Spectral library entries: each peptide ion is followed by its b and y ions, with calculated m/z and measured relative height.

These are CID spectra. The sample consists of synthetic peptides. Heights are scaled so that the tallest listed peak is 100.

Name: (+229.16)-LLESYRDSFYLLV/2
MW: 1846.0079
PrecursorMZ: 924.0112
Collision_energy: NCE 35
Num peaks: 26
343.254 4 b1
456.338 2 b2
553.806 11 b7²⁺
585.381 4 b3
588.308 2 y9²⁺
597.322 3 b8²⁺
654.386 1 y5
670.856 4 b9²⁺
672.413 4 b4
696.346 3 y11²⁺
752.388 41 b10²⁺
752.888 3 y12²⁺
808.930 100 b11²⁺
835.476 7 b5
856.445 5 y7
865.472 81 b12²⁺
991.577 2 b6
1106.604 6 b7
1175.609 2 y9
1193.636 1 b8
1262.642 6 y10
1340.705 2 b9
1391.684 3 y11
1503.768 4 b10
1504.768 5 y12
1616.852 4 b11

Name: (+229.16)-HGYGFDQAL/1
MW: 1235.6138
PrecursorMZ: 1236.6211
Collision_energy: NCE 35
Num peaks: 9
367.229 4 b1
424.251 3 b2
587.314 10 b3
644.335 6 b4
791.404 9 b5
870.399 4 y8
906.431 100 b6
1034.489 30 b7
1105.526 33 b8

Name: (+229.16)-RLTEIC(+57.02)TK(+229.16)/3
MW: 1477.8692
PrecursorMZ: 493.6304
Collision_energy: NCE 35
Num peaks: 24
188.642 3 y1²⁺
193.639 4 b1²⁺
239.165 4 y2²⁺
250.181 2 b2²⁺
300.705 7 b3²⁺
319.181 10 y3²⁺
365.226 85 b4²⁺
376.276 60 y1
386.271 19 b1
421.768 38 b5²⁺
440.244 23 y5²⁺
477.323 100 y2
499.355 2 b2
501.784 19 b6²⁺
547.310 4 y7²⁺
552.308 10 b7²⁺
600.403 9 b3
637.354 63 y3
729.446 12 b4
750.438 22 y4
842.530 5 b5
879.481 2 y5
980.528 2 y6
1093.612 2 y7

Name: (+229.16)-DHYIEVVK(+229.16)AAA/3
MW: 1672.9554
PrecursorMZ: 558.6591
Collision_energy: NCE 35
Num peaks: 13
323.163 2 b3²⁺
379.705 9 b4²⁺
444.227 23 b5²⁺
482.256 100 b2
493.761 18 b6²⁺
543.295 12 b7²⁺
589.387 9 y4
645.319 4 b3
688.456 7 y5
721.924 5 b8²⁺
758.403 5 b4
787.524 2 y6
916.567 4 y7

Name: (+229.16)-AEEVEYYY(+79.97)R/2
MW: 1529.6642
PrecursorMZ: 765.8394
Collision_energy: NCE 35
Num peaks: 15
301.207 13 b1
418.149 5 y2
430.250 33 b2
559.292 58 b3
581.212 17 y3
658.361 43 b4
744.275 100 y4
787.404 97 b5
873.318 13 y5
950.467 50 b6
972.386 38 y6
1101.429 14 y7
1113.530 36 b7
1230.471 9 y8
1356.560 25 b8

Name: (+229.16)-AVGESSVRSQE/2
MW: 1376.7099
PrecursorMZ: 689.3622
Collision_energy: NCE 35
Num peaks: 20
301.207 21 b1
363.151 5 y3
400.276 15 b2
457.297 6 b3
489.728 2 y9²⁺
508.290 27 b8²⁺
519.252 4 y4
539.262 5 y10²⁺
551.806 13 b9²⁺
586.340 23 b4
615.836 31 b10²⁺
618.321 7 y5
673.372 100 b5
705.353 3 y6
760.404 10 b6
792.385 32 y7
859.472 9 b7
921.427 2 y8
978.449 11 y9
1077.517 6 y10

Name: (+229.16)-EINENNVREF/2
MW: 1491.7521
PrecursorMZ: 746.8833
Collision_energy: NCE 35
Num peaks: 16
359.213 47 b1
451.230 10 y3
454.217 3 y7²⁺
472.297 33 b2
550.298 12 y4
586.340 31 b3
599.823 100 b8²⁺
664.341 90 y5
715.382 60 b4
778.384 50 y6
829.425 21 b5
907.427 14 y7
943.468 50 b6
1021.470 38 y8
1042.537 34 b7
1134.554 47 y9